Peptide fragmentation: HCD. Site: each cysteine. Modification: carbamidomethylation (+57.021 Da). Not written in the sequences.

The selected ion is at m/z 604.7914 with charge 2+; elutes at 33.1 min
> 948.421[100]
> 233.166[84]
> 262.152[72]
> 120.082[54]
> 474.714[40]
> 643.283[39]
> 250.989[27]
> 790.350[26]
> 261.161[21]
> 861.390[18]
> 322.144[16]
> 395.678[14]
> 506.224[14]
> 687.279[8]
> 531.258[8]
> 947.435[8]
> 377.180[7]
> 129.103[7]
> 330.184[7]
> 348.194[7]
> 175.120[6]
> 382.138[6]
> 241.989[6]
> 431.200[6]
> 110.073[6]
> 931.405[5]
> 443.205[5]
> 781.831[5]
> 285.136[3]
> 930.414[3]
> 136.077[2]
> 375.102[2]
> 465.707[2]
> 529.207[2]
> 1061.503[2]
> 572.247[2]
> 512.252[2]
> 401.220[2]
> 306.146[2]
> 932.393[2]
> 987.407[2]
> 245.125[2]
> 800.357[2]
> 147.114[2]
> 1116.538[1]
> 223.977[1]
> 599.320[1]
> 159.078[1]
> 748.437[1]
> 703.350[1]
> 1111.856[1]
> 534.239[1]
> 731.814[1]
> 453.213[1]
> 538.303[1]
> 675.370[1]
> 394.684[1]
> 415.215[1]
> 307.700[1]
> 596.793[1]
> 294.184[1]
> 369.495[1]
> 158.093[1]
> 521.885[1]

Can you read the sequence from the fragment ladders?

The precursor's neutral mass is 1207.568 Da, given m/z 604.7914 and charge 2+.

y series, read from the C-terminus, starting from water plus a proton (19.018):
y1 175.120: +156.102 = R
y2 262.152: +87.032 = S
y3 377.180: +115.028 = D
y4 506.224: +129.044 = E
y5 643.283: +137.059 = H
y6 790.350: +147.067 = F
y7 861.390: +71.040 = A
y8 948.421: +87.031 = S
y9 1061.503: +113.082 = L/I
Remainder from the last y ion to MH+: 147.07 = F

b series, reading in from the N-terminus, initial value a proton (1.007):
b2 261.161: +260.154 = tentatively F + L/I, order unknown
b3 348.194: +87.033 = S
b? 703.350: +355.156 = an unassigned stretch
b? 947.435: +244.085 = tentatively D + E, or M(+15.99) + P, order unknown
Last b ion to MH+ minus water: 243.13 = tentatively D + K, or R + S, order unknown

Matched to FISAFHEDSR, 1207.562 Da calc. The ladders do not distinguish L from I.

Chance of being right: 99%
Fragment matches:
imm. H 110.073
imm. F 120.082
y1-NH3 158.093
int. SA 159.078
y1 175.120
a2 233.166
y2-NH3 245.125
b2 261.161
y2 262.152
int. FH 285.136
int. SAF 306.146
y5++ 322.144
b3-H2O 330.184
b3 348.194
y3 377.180
int. HED 382.138
y6++ 395.678
b4-H2O 401.220
y7++ 431.200
int. SAFH 443.205
y8-H2O++ 465.707
y8++ 474.714
y4 506.224
int. FHED 529.207
y9++ 531.258
y5 643.283
b6 703.350
y6 790.350
y7 861.390
y8-H2O 930.414
y8-NH3 931.405
b8 947.435
y8 948.421
y9 1061.503